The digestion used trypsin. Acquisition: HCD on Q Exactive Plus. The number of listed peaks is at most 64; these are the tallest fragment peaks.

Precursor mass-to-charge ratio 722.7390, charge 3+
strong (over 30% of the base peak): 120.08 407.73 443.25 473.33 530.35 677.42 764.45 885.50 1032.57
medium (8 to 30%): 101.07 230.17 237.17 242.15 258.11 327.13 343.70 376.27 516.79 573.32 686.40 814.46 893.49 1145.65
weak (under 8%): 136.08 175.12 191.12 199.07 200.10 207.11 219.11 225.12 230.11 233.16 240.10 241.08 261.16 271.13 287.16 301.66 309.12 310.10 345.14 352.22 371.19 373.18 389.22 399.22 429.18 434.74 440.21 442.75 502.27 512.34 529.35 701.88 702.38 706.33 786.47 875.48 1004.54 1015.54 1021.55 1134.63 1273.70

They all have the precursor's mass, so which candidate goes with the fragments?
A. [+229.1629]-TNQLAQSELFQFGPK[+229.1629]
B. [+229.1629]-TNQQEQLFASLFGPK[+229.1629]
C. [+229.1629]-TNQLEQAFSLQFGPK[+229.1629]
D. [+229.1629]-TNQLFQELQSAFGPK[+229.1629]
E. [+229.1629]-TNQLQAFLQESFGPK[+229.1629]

E: [+229.1629]-TNQLQAFLQESFGPK[+229.1629]. b and y ions matched to peaks: 8 for A, 6 for B, 7 for C, 7 for D and 16 for E.

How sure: 99%
What each peak is: 376.27 [y1] | 473.33 [y2] | 237.17 [y2(2+)] | 530.35 [y3] | 677.42 [y4] | 764.45 [y5] | 893.49 [y6] | 1021.55 [y7] | 1134.63 [y8] | 573.32 [b3] | 686.40 [b4] | 814.46 [b5] | 885.50 [b6] | 1032.57 [b7] | 1145.65 [b8] | 1273.70 [b9] | 512.34 [y3-H2O] | 875.48 [y6-H2O] | 502.27 [y7-H2O(2+)] | 1015.54 [b7-NH3] | 786.47 [a5] | 191.12 [internal AF-CO] | 200.10 [internal QA] | 219.11 [internal AF] | 230.11 [internal QE-CO] | 233.16 [internal FL-CO] | 240.10 [internal QE-H2O] | 242.15 [internal QL] | 258.11 [internal QE] | 261.16 [internal FL] | 327.13 [internal QES-H2O] | 345.14 [internal QES] | 371.19 [internal LQE] | 389.22 [internal FLQ] | 101.07 [Imm-Q] | 120.08 [Imm-F] | 230.17 [tag ion]